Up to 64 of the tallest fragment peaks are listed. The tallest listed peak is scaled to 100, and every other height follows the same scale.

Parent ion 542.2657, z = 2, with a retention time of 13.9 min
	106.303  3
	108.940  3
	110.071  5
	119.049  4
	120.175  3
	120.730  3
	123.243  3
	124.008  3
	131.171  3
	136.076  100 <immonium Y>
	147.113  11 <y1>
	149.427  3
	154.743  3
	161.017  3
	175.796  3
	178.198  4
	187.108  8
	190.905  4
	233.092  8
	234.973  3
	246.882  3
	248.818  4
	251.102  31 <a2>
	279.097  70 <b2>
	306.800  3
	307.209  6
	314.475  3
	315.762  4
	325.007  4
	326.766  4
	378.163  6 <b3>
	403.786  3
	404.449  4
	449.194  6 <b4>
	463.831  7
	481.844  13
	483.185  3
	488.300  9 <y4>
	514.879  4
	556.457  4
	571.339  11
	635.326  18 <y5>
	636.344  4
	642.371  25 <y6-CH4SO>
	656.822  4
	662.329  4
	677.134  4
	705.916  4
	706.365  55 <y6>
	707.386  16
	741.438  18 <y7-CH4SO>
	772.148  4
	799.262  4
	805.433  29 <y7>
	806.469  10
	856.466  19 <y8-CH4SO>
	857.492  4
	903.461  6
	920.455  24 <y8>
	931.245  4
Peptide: YDVAM[Oxidation]NRAK
Reliability: confident, 99%
Calculated mass: 1082.5179 Da
Precursor mass error: -1.0 ppm
Intensity explained: 66%
Cleavages seen: 6 of 8
Source protein: Golgi phosphoprotein 3-like (GOLPH3L, Q9H4A5)
Residues: 247-255
Species: Homo sapiens

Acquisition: The sample originates from Homo sapiens. The protease used was trypsin. How were the ions fragmented? By HCD.